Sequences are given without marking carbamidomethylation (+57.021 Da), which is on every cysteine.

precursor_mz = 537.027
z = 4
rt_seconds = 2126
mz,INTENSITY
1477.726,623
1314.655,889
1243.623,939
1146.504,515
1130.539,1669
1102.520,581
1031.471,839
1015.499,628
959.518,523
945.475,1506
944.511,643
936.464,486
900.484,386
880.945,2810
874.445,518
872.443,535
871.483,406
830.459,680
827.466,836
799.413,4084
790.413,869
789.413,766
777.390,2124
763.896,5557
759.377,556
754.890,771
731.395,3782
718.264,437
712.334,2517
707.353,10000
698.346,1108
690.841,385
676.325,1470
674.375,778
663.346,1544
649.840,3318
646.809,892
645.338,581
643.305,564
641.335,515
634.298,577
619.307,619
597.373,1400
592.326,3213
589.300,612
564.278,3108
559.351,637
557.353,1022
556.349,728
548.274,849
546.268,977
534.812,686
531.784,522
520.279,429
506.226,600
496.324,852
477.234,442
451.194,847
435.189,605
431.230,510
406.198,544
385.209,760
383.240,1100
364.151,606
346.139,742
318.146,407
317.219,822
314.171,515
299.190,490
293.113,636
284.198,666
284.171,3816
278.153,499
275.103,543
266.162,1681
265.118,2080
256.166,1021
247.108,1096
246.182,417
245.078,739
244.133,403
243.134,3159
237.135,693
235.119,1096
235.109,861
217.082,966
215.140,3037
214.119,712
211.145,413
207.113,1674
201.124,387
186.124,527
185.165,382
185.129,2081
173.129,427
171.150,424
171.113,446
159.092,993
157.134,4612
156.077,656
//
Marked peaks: 284.171: y2, 383.240: y3, 496.324: y4, 597.373: y5, 299.190: y5++, 534.812: y9++, 592.326: y10++, 649.840: y11++, 707.353: y12++, 763.896: y13++, 799.413: y14++, 880.945: y15++, 945.475: y16++, 256.166: b3, 385.209: b4, 548.274: b5, 619.307: b6, 266.162: y2-H2O, 698.346: y12-H2O++, 754.890: y13-H2O++, 790.413: y14-H2O++, 936.464: y16-H2O++, 520.279: a5, 314.171: internal AIE, 346.139: internal EYA-H2O, 364.151: internal EYA, 406.198: internal IEY, 477.234: internal AIEY
Peptide matches: {"AAIEYAIDN[+0.9840]DRESVTLVHK": "99%"}
Modifications: deamidation on N9
Formula: C93H149N25O33
Theoretical neutral mass: 2144.0750 Da
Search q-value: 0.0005
Source protein: Isocitrate dehydrogenase [NADP] (GPY51_01380, A0A6L9JME1)
Residues whose order the peaks leave open: A1-I3, R11-V14, H18-K19

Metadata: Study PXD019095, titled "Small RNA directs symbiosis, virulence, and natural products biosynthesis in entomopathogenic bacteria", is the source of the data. Species: Photorhabdus laumondii. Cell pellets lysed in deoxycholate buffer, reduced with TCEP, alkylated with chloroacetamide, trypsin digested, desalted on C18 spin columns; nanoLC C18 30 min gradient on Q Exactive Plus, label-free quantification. The peptides result from digestion with trypsin.